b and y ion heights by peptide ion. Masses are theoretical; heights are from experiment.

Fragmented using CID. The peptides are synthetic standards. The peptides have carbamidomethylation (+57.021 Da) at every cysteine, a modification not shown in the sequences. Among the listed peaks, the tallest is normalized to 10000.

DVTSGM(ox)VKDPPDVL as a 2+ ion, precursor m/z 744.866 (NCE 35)
m/z:215.103, int:79, ann:b2+;
m/z:231.170, int:215, ann:y2+;
m/z:316.150, int:366, ann:b3+;
m/z:346.197, int:17, ann:y3+;
m/z:392.216, int:29, ann:y7++;
m/z:403.182, int:82, ann:b4+;
m/z:443.250, int:462, ann:y4+;
m/z:460.204, int:91, ann:b5+;
m/z:475.218, int:44, ann:b9++;
m/z:515.268, int:77, ann:y9++;
m/z:540.303, int:6606, ann:y5+;
m/z:543.779, int:177, ann:y10++;
m/z:572.271, int:1538, ann:b11++;
m/z:587.295, int:1091, ann:y11++;
m/z:607.239, int:955, ann:b6+;
m/z:629.785, int:3838, ann:b12++;
m/z:637.818, int:3718, ann:y12++;
m/z:655.330, int:1873, ann:y6+;
m/z:679.319, int:10000, ann:b13++;
m/z:687.353, int:435, ann:y13++;
m/z:706.308, int:2410, ann:b7+;
m/z:783.425, int:2795, ann:y7+;
m/z:834.403, int:1345, ann:b8+;
m/z:882.493, int:1035, ann:y8+;
m/z:949.430, int:6929, ann:b9+;
m/z:1029.529, int:498, ann:y9+;
m/z:1046.482, int:578, ann:b10+;
m/z:1086.550, int:917, ann:y10+;
m/z:1143.535, int:159, ann:b11+;
m/z:1173.582, int:731, ann:y11+;
m/z:1258.562, int:958, ann:b12+;
m/z:1274.630, int:267, ann:y12+;
m/z:1357.630, int:57, ann:b13+

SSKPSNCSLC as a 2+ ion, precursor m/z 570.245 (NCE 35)
m/z:175.071, int:102, ann:b2+;
m/z:179.048, int:2957, ann:y1+;
m/z:244.129, int:1, ann:b5++;
m/z:292.133, int:1155, ann:y2+;
m/z:303.166, int:1170, ann:b3+;
m/z:379.165, int:611, ann:y3+;
m/z:381.166, int:15, ann:b7++;
m/z:400.219, int:74, ann:b4+;
m/z:424.682, int:70, ann:b8++;
m/z:481.224, int:409, ann:b9++;
m/z:483.213, int:1786, ann:y8++;
m/z:487.251, int:443, ann:b5+;
m/z:526.729, int:234, ann:y9++;
m/z:539.195, int:1183, ann:y4+;
m/z:601.294, int:994, ann:b6+;
m/z:653.238, int:564, ann:y5+;
m/z:740.270, int:133, ann:y6+;
m/z:761.325, int:1187, ann:b7+;
m/z:837.323, int:9004, ann:y7+;
m/z:848.357, int:1608, ann:b8+;
m/z:961.441, int:10000, ann:b9+;
m/z:965.418, int:1109, ann:y8+;
m/z:1052.450, int:8, ann:y9+

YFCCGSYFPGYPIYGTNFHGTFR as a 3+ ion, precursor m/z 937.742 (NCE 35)
m/z:309.161, int:582, ann:y5++;
m/z:311.139, int:1783, ann:b2+;
m/z:322.187, int:646, ann:y2+;
m/z:382.696, int:427, ann:y6++;
m/z:423.235, int:212, ann:y3+;
m/z:439.717, int:272, ann:y7++;
m/z:471.170, int:5410, ann:b3+;
m/z:480.257, int:2426, ann:y4+;
m/z:490.241, int:730, ann:y8++;
m/z:518.752, int:2786, ann:y9++;
m/z:600.283, int:4731, ann:y10++;
m/z:617.315, int:3174, ann:y5+;
m/z:631.200, int:2312, ann:b4+;
m/z:688.222, int:1470, ann:b5+;
m/z:764.384, int:2180, ann:y6+;
m/z:775.254, int:3921, ann:b6+;
m/z:786.883, int:1951, ann:y13++;
m/z:878.427, int:2539, ann:y7+;
m/z:979.474, int:892, ann:y8+;
m/z:1036.496, int:4507, ann:y9+;
m/z:1085.385, int:10000, ann:b8+;
m/z:1166.485, int:1040, ann:b19++;
m/z:1182.438, int:632, ann:b9+;
m/z:1199.559, int:5308, ann:y10+;
m/z:1239.460, int:778, ann:b10+;
m/z:1312.643, int:327, ann:y11+;
m/z:1402.523, int:4697, ann:b11+;
m/z:1409.696, int:9326, ann:y12+;
m/z:1499.576, int:52, ann:b12+;
m/z:1629.781, int:418, ann:y14+;
m/z:1726.834, int:654, ann:y15+;
m/z:1775.723, int:401, ann:b14+;
m/z:1873.902, int:143, ann:y16+;
m/z:1933.792, int:46, ann:b16+

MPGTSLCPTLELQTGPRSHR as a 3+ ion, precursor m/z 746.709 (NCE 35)
m/z:229.101, int:123, ann:b2+;
m/z:278.159, int:107, ann:y4++;
m/z:286.122, int:368, ann:b3+;
m/z:312.178, int:236, ann:y2+;
m/z:355.196, int:205, ann:y6++;
m/z:387.170, int:505, ann:b4+;
m/z:399.210, int:419, ann:y3+;
m/z:474.202, int:395, ann:b5+;
m/z:526.291, int:2185, ann:y9++;
m/z:555.311, int:169, ann:y4+;
m/z:587.286, int:483, ann:b6+;
m/z:590.813, int:622, ann:y10++;
m/z:647.355, int:501, ann:y11++;
m/z:652.364, int:359, ann:y5+;
m/z:709.385, int:481, ann:y6+;
m/z:746.405, int:76, ann:y13++;
m/z:810.433, int:311, ann:y7+;
m/z:826.420, int:9570, ann:y14++;
m/z:844.369, int:100, ann:b8+;
m/z:882.962, int:6256, ann:y15++;
m/z:920.458, int:318, ann:b17++;
m/z:926.478, int:8744, ann:y16++;
m/z:938.492, int:197, ann:y8+;
m/z:945.417, int:233, ann:b9+;
m/z:963.974, int:133, ann:b18++;
m/z:1005.513, int:10000, ann:y18++;
m/z:1051.576, int:326, ann:y9+;
m/z:1054.039, int:7610, ann:y19++;
m/z:1058.501, int:166, ann:b10+;
m/z:1180.618, int:80, ann:y10+;
m/z:1187.543, int:203, ann:b11+;
m/z:1293.702, int:41, ann:y11+;
m/z:1394.750, int:12, ann:y12+

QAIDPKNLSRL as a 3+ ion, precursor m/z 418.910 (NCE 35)
m/z:132.102, int:59, ann:y1+;
m/z:188.121, int:8, ann:y3++;
m/z:200.103, int:281, ann:b2+;
m/z:244.663, int:108, ann:y4++;
m/z:288.203, int:178, ann:y2+;
m/z:301.685, int:312, ann:y5++;
m/z:327.184, int:106, ann:b6++;
m/z:365.732, int:2661, ann:y6++;
m/z:375.235, int:2029, ann:y3+;
m/z:384.206, int:174, ann:b7++;
m/z:414.259, int:1392, ann:y7++;
m/z:428.214, int:6196, ann:b4+;
m/z:471.772, int:2979, ann:y8++;
m/z:484.264, int:13, ann:b9++;
m/z:488.319, int:1577, ann:y4+;
m/z:525.267, int:38, ann:b5+;
m/z:528.314, int:592, ann:y9++;
m/z:562.315, int:555, ann:b10++;
m/z:602.362, int:10000, ann:y5+;
m/z:653.362, int:54, ann:b6+;
m/z:730.457, int:504, ann:y6+;
m/z:827.510, int:6, ann:y7+;
m/z:880.489, int:5, ann:b8+

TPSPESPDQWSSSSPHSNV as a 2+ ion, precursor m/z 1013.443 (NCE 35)
m/z:286.140, int:81, ann:b3+;
m/z:319.161, int:78, ann:y3+;
m/z:383.193, int:256, ann:b4+;
m/z:451.204, int:13, ann:y9++;
m/z:456.220, int:1096, ann:y4+;
m/z:512.235, int:1132, ann:b5+;
m/z:544.244, int:34, ann:y10++;
m/z:553.273, int:4780, ann:y5+;
m/z:599.267, int:1100, ann:b6+;
m/z:608.273, int:61, ann:y11++;
m/z:640.305, int:1486, ann:y6+;
m/z:696.320, int:152, ann:b7+;
m/z:714.313, int:480, ann:y13++;
m/z:727.337, int:1300, ann:y7+;
m/z:757.829, int:762, ann:y14++;
m/z:811.347, int:3398, ann:b8+;
m/z:814.369, int:2556, ann:y8+;
m/z:822.350, int:448, ann:y15++;
m/z:854.366, int:3518, ann:b16++;
m/z:870.877, int:10000, ann:y16++;
m/z:897.882, int:2023, ann:b17++;
m/z:901.401, int:5103, ann:y9+;
m/z:914.393, int:6201, ann:y17++;
m/z:939.405, int:1102, ann:b9+;
m/z:954.903, int:5034, ann:b18++;
m/z:962.919, int:1310, ann:y18++;
m/z:1087.480, int:3286, ann:y10+;
m/z:1125.485, int:1660, ann:b10+;
m/z:1212.517, int:953, ann:b11+;
m/z:1215.539, int:2416, ann:y11+;
m/z:1299.549, int:551, ann:b12+;
m/z:1330.566, int:452, ann:y12+;
m/z:1386.581, int:830, ann:b13+;
m/z:1427.619, int:6411, ann:y13+;
m/z:1473.613, int:2031, ann:b14+;
m/z:1514.651, int:3389, ann:y14+;
m/z:1570.666, int:195, ann:b15+;
m/z:1643.693, int:239, ann:y15+;
m/z:1707.724, int:204, ann:b16+;
m/z:1740.746, int:1495, ann:y16+;
m/z:1794.757, int:33, ann:b17+;
m/z:1827.778, int:614, ann:y17+

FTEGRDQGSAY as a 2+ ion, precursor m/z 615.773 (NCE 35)
m/z:182.081, int:1096, ann:y1+;
m/z:249.123, int:851, ann:b2+;
m/z:253.118, int:1637, ann:y2+;
m/z:296.148, int:17, ann:b5++;
m/z:340.150, int:247, ann:y3+;
m/z:378.166, int:280, ann:b3+;
m/z:397.172, int:620, ann:y4+;
m/z:417.691, int:224, ann:b7++;
m/z:446.201, int:126, ann:b8++;
m/z:489.717, int:643, ann:b9++;
m/z:491.715, int:3176, ann:y9++;
m/z:525.230, int:10000, ann:y5+;
m/z:525.236, int:10000, ann:b10++;
m/z:542.239, int:933, ann:y10++;
m/z:591.289, int:576, ann:b5+;
m/z:640.257, int:234, ann:y6+;
m/z:706.315, int:1342, ann:b6+;
m/z:796.358, int:280, ann:y7+;
m/z:834.374, int:2291, ann:b7+;
m/z:853.380, int:1982, ann:y8+;
m/z:891.396, int:1237, ann:b8+;
m/z:978.428, int:3118, ann:b9+;
m/z:982.422, int:2844, ann:y9+;
m/z:1049.465, int:1927, ann:b10+;
m/z:1083.470, int:83, ann:y10+

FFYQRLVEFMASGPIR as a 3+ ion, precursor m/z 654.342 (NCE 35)
m/z:221.642, int:31, ann:y4++;
m/z:265.158, int:71, ann:y5++;
m/z:288.203, int:280, ann:y2+;
m/z:295.144, int:356, ann:b2+;
m/z:300.677, int:246, ann:y6++;
m/z:366.197, int:347, ann:y7++;
m/z:385.256, int:2156, ann:y3+;
m/z:428.229, int:798, ann:b6++;
m/z:439.731, int:527, ann:y8++;
m/z:442.277, int:6431, ann:y4+;
m/z:458.207, int:312, ann:b3+;
m/z:504.253, int:498, ann:y9++;
m/z:529.309, int:5137, ann:y5+;
m/z:542.285, int:2101, ann:b8++;
m/z:553.787, int:1039, ann:y10++;
m/z:586.266, int:1583, ann:b4+;
m/z:600.346, int:5791, ann:y6+;
m/z:610.329, int:1667, ann:y11++;
m/z:615.819, int:5278, ann:b9++;
m/z:681.339, int:4404, ann:b10++;
m/z:688.379, int:617, ann:y12++;
m/z:716.858, int:7183, ann:b11++;
m/z:731.387, int:1338, ann:y7+;
m/z:742.367, int:318, ann:b5+;
m/z:752.409, int:357, ann:y13++;
m/z:760.374, int:10000, ann:b12++;
m/z:788.884, int:3445, ann:b13++;
m/z:833.940, int:1926, ann:y14++;
m/z:837.411, int:619, ann:b14++;
m/z:855.451, int:1547, ann:b6+;
m/z:878.455, int:1113, ann:y8+;
m/z:893.953, int:932, ann:b15++;
m/z:907.475, int:875, ann:y15++;
m/z:954.520, int:552, ann:b7+;
m/z:1007.498, int:810, ann:y9+;
m/z:1083.562, int:616, ann:b8+;
m/z:1106.566, int:186, ann:y10+;
m/z:1230.631, int:671, ann:b9+;
m/z:1361.671, int:174, ann:b10+;
m/z:1503.810, int:25, ann:y13+

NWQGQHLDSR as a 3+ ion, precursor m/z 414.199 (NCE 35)
m/z:175.119, int:44, ann:y1+;
m/z:189.093, int:4, ann:y3++;
m/z:245.635, int:41, ann:y4++;
m/z:262.151, int:2852, ann:y2+;
m/z:301.130, int:3474, ann:b2+;
m/z:314.164, int:465, ann:y5++;
m/z:376.167, int:4309, ann:b6++;
m/z:377.178, int:654, ann:y3+;
m/z:378.193, int:367, ann:y6++;
m/z:406.704, int:6743, ann:y7++;
m/z:429.188, int:712, ann:b3+;
m/z:432.709, int:95, ann:b7++;
m/z:470.733, int:10000, ann:y8++;
m/z:486.210, int:95, ann:b4+;
m/z:490.223, int:1702, ann:b8++;
m/z:490.262, int:1702, ann:y4+;
m/z:563.773, int:2235, ann:y9++;
m/z:614.268, int:62, ann:b5+;
m/z:627.321, int:142, ann:y5+;
m/z:751.327, int:5, ann:b6+;
m/z:755.379, int:10, ann:y6+;
m/z:812.401, int:14, ann:y7+;
m/z:940.460, int:7, ann:y8+

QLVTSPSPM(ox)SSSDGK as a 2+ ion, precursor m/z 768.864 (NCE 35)
m/z:242.150, int:314, ann:b2+;
m/z:319.161, int:69, ann:y3+;
m/z:341.218, int:1099, ann:b3+;
m/z:364.150, int:12, ann:y7++;
m/z:406.193, int:484, ann:y4+;
m/z:442.266, int:448, ann:b4+;
m/z:456.192, int:76, ann:y9++;
m/z:493.225, int:532, ann:y5+;
m/z:504.719, int:1174, ann:y10++;
m/z:529.298, int:823, ann:b5+;
m/z:548.235, int:918, ann:y11++;
m/z:580.257, int:583, ann:y6+;
m/z:598.759, int:1028, ann:y12++;
m/z:648.293, int:836, ann:y13++;
m/z:704.835, int:228, ann:y14++;
m/z:713.383, int:272, ann:b7+;
m/z:727.293, int:53, ann:y7+;
m/z:824.345, int:1539, ann:y8+;
m/z:911.378, int:497, ann:y9+;
m/z:957.471, int:170, ann:b9+;
m/z:1008.430, int:10000, ann:y10+;
m/z:1044.503, int:135, ann:b10+;
m/z:1095.462, int:3372, ann:y11+;
m/z:1131.535, int:147, ann:b11+;
m/z:1196.510, int:3540, ann:y12+;
m/z:1218.567, int:42, ann:b12+;
m/z:1295.578, int:1442, ann:y13+;
m/z:1333.594, int:318, ann:b13+;
m/z:1390.615, int:234, ann:b14+;
m/z:1408.662, int:48, ann:y14+

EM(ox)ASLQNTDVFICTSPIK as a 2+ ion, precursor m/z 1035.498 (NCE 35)
m/z:348.122, int:299, ann:b3+;
m/z:357.250, int:1299, ann:y3+;
m/z:444.282, int:862, ann:y4+;
m/z:545.329, int:1698, ann:y5+;
m/z:548.238, int:342, ann:b5+;
m/z:590.308, int:7207, ann:y10++;
m/z:676.297, int:509, ann:b6+;
m/z:697.853, int:1145, ann:y12++;
m/z:705.360, int:7080, ann:y6+;
m/z:761.882, int:696, ann:y13++;
m/z:790.340, int:2206, ann:b7+;
m/z:818.424, int:6895, ann:y14++;
m/z:818.444, int:6895, ann:y7+;
m/z:891.388, int:836, ann:b8+;
m/z:897.459, int:3152, ann:y16++;
m/z:965.512, int:10000, ann:y8+;
m/z:1006.415, int:2585, ann:b9+;
m/z:1064.581, int:4016, ann:y9+;
m/z:1105.483, int:1041, ann:b10+;
m/z:1179.608, int:3042, ann:y10+;
m/z:1252.551, int:786, ann:b11+;
m/z:1280.656, int:3215, ann:y11+;
m/z:1365.635, int:1553, ann:b12+;
m/z:1394.698, int:7803, ann:y12+;
m/z:1522.757, int:4263, ann:y13+;
m/z:1525.666, int:1016, ann:b13+;
m/z:1626.714, int:550, ann:b14+;
m/z:1635.841, int:1354, ann:y14+;
m/z:1713.746, int:83, ann:b15+;
m/z:1722.873, int:523, ann:y15+;
m/z:1793.910, int:1010, ann:y16+;
m/z:1923.883, int:103, ann:b17+

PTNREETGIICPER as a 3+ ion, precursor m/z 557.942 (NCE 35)
m/z:175.119, int:803, ann:y1+;
m/z:199.108, int:318, ann:b2+;
m/z:201.111, int:186, ann:y3++;
m/z:235.130, int:55, ann:b4++;
m/z:281.126, int:811, ann:y4++;
m/z:299.651, int:204, ann:b5++;
m/z:304.162, int:217, ann:y2+;
m/z:313.151, int:125, ann:b3+;
m/z:337.668, int:2632, ann:y5++;
m/z:364.172, int:848, ann:b6++;
m/z:394.210, int:468, ann:y6++;
m/z:401.214, int:6724, ann:y3+;
m/z:414.696, int:1521, ann:b7++;
m/z:422.721, int:134, ann:y7++;
m/z:443.207, int:3726, ann:b8++;
m/z:469.252, int:735, ann:b4+;
m/z:473.245, int:549, ann:y8++;
m/z:499.749, int:6377, ann:b9++;
m/z:556.291, int:9, ann:b10++;
m/z:561.245, int:510, ann:y4+;
m/z:598.294, int:404, ann:b5+;
m/z:602.287, int:118, ann:y10++;
m/z:636.306, int:1781, ann:b11++;
m/z:674.329, int:10000, ann:y5+;
m/z:680.338, int:192, ann:y11++;
m/z:684.832, int:80, ann:b12++;
m/z:727.337, int:1532, ann:b6+;
m/z:737.359, int:2332, ann:y12++;
m/z:749.354, int:517, ann:b13++;
m/z:787.413, int:3630, ann:y6+;
m/z:787.883, int:3630, ann:y13++;
m/z:828.385, int:938, ann:b7+;
m/z:844.435, int:1075, ann:y7+;
m/z:885.406, int:3486, ann:b8+;
m/z:945.482, int:280, ann:y8+;
m/z:998.490, int:3882, ann:b9+;
m/z:1074.525, int:23, ann:y9+;
m/z:1111.574, int:628, ann:b10+;
m/z:1203.567, int:9, ann:y10+;
m/z:1271.605, int:71, ann:b11+

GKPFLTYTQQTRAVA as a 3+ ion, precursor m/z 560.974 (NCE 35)
m/z:186.124, int:396, ann:b2+;
m/z:189.123, int:161, ann:y2+;
m/z:259.158, int:11, ann:y5++;
m/z:260.160, int:94, ann:y3+;
m/z:272.168, int:11, ann:b5++;
m/z:283.176, int:13, ann:b3+;
m/z:322.692, int:37, ann:b6++;
m/z:323.188, int:181, ann:y6++;
m/z:387.217, int:257, ann:y7++;
m/z:404.224, int:115, ann:b7++;
m/z:416.262, int:529, ann:y4+;
m/z:430.245, int:192, ann:b4+;
m/z:437.741, int:434, ann:y8++;
m/z:454.747, int:314, ann:b8++;
m/z:517.309, int:1553, ann:y5+;
m/z:518.777, int:812, ann:b9++;
m/z:519.272, int:964, ann:y9++;
m/z:543.329, int:1101, ann:b5+;
m/z:569.796, int:269, ann:y10++;
m/z:582.806, int:605, ann:b10++;
m/z:626.338, int:246, ann:y11++;
m/z:633.330, int:315, ann:b11++;
m/z:644.377, int:512, ann:b6+;
m/z:645.368, int:1789, ann:y6+;
m/z:711.380, int:2140, ann:b12++;
m/z:746.899, int:10000, ann:b13++;
m/z:748.399, int:1156, ann:y13++;
m/z:773.426, int:373, ann:y7+;
m/z:796.433, int:4497, ann:b14++;
m/z:807.440, int:411, ann:b7+;
m/z:812.446, int:13, ann:y14++;
m/z:874.474, int:119, ann:y8+;
m/z:908.488, int:382, ann:b8+;
m/z:1036.546, int:151, ann:b9+;
m/z:1037.537, int:109, ann:y9+;
m/z:1138.585, int:18, ann:y10+;
m/z:1164.605, int:5, ann:b10+;
m/z:1265.652, int:2, ann:b11+;
m/z:1421.754, int:1, ann:b12+

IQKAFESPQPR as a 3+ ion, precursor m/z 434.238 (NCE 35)
m/z:175.119, int:285, ann:y1+;
m/z:200.619, int:135, ann:y3++;
m/z:242.150, int:1859, ann:b2+;
m/z:249.145, int:6484, ann:y4++;
m/z:272.172, int:2971, ann:y2+;
m/z:292.661, int:2179, ann:y5++;
m/z:294.679, int:212, ann:b5++;
m/z:357.182, int:167, ann:y6++;
m/z:359.200, int:1378, ann:b6++;
m/z:370.245, int:182, ann:b3+;
m/z:400.230, int:1442, ann:y3+;
m/z:402.716, int:3723, ann:b7++;
m/z:441.282, int:202, ann:b4+;
m/z:451.243, int:314, ann:b8++;
m/z:466.235, int:84, ann:y8++;
m/z:497.283, int:8706, ann:y4+;
m/z:515.272, int:560, ann:b9++;
m/z:530.283, int:10000, ann:y9++;
m/z:584.315, int:3301, ann:y5+;
m/z:588.350, int:500, ann:b5+;
m/z:594.312, int:4548, ann:y10++;
m/z:713.358, int:416, ann:y6+;
m/z:717.393, int:1010, ann:b6+;
m/z:804.425, int:1648, ann:b7+;
m/z:860.426, int:85, ann:y7+;
m/z:901.478, int:14, ann:b8+;
m/z:931.463, int:145, ann:y8+;
m/z:1029.536, int:26, ann:b9+